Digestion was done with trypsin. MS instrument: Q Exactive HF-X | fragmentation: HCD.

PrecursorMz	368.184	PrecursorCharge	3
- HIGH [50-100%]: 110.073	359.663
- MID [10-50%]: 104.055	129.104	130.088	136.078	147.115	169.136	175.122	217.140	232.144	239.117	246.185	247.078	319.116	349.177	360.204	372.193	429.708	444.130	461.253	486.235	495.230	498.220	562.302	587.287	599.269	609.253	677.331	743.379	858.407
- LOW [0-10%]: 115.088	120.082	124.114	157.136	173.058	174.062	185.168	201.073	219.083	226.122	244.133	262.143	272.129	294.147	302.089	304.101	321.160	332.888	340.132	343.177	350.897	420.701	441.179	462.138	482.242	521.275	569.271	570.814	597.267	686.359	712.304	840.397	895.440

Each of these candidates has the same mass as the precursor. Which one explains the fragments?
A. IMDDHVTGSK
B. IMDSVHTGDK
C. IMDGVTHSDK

C, that is, IMDGVTHSDK.

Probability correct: 99%
Fragment ions: 104.055 is immonium M, 110.073 is immonium H, 129.104 is y1-H2O, 130.088 is y1-NH3, 147.115 is y1, 173.058 is internal-DG, 217.140 is a2, 219.083 is internal-MD-CO, 239.117 is internal-TH, 244.133 is y2-H2O, 247.078 is internal-MD, 262.143 is y2, 272.129 is internal-DGV, 294.147 is y5²⁺, 304.101 is internal-MDG, 340.132 is internal-HSD, 349.177 is y3, 372.193 is y7²⁺, 420.701 is y8-H2O²⁺, 429.708 is y8²⁺, 441.179 is internal-THSD, 486.235 is y4, 495.230 is y9²⁺, 569.271 is y5-H2O, 587.287 is y5, 686.359 is y6, 743.379 is y7, 840.397 is y8-H2O, 858.407 is y8